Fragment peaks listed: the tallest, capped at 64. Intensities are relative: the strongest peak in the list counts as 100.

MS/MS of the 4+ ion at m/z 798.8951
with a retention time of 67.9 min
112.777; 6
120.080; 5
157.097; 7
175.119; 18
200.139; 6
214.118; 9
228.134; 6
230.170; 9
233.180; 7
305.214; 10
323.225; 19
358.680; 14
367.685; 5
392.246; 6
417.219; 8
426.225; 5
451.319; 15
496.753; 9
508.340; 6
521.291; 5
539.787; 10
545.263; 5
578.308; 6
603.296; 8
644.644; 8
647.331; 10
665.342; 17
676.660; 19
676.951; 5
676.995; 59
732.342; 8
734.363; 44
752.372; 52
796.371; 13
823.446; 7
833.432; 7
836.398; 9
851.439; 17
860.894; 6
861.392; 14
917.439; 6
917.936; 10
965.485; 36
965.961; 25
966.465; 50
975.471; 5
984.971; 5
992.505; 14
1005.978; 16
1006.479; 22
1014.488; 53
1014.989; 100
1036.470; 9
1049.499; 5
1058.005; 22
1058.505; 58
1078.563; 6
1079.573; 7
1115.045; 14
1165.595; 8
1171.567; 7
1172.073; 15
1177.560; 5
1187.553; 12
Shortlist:
* [+304.2071]-SEGSSVNLSPPLEQC[+57.0215]VPDRGQQYQGR, confident
Modifications: a TMTpro tag on the N-terminus and carbamidomethylation on C15; Elemental formula: C127[13C]7H215N39[15N]2O47S; Theoretical neutral mass: 3191.5590 Da; Mass error: -2.4 ppm; Share of listed intensity explained: 70%; Bond coverage: 17 of 25; Source protein: Prothrombin (F2, P00734); Position in protein: 199-224; Order not fixed by the main ion series: C15-D18, G20-G25
Peak labels: y1 at 175.12, y7 at 836.40, y8 at 992.51, y8++ at 496.75, y12++ at 732.34, y13++ at 796.37, y14++ at 860.89, y15++ at 917.44, y16++ at 965.96, y17++ at 1014.49, y17+++ at 676.66, y18++ at 1058.01, y20++ at 1171.57, b1 at 392.25, b2 at 521.29, b3 at 578.31, b4 at 665.34, b5 at 752.37, b6 at 851.44, b7 at 965.49, b8 at 1078.56, b9 at 1165.60, y8-NH3 at 975.47, y9-H2O++ at 545.26, y10-NH3 at 1187.55, y17-NH3++ at 1005.98, y18-NH3++ at 1049.50, b4-H2O at 647.33, b5-H2O at 734.36, b6-H2O at 833.43, a6 at 823.45, internal NL-CO at 200.14, internal VN at 214.12, internal NL at 228.13, tag ion at 305.21, y15++ isotope at 917.94, y16++ isotope at 966.47, y17-NH3++ isotope at 1006.48, y17++ isotope at 1014.99, b8 isotope at 1079.57, y20++ isotope at 1172.07

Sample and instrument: Species of origin: Homo sapiens. Proteins were digested with trypsin. Instrument = Orbitrap Exploris 480; fragmentation = HCD.